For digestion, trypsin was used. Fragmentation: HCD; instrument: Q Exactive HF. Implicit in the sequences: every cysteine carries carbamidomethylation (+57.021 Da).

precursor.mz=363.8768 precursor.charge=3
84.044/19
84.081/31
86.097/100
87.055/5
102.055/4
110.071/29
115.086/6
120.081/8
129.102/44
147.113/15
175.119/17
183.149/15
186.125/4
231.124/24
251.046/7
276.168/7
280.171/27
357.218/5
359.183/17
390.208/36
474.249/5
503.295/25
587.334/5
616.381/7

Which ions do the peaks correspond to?
y1 +R = 175.119; y2 +T = 276.168; y3 +N = 390.208; y4 +I = 503.295; y5 +L = 616.381; y6^2+ +P = 357.218; b4 = 474.249; b5 +L = 587.334; b3-18 = 359.183; a1 = 84.044; Imm-K-17 = 84.081; Imm-L/I = 86.097; Imm-N = 87.055; Imm-H = 110.071

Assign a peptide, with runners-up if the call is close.
(-17.03)-QKHPLINTR
Assignment confidence: very high
Other candidates: none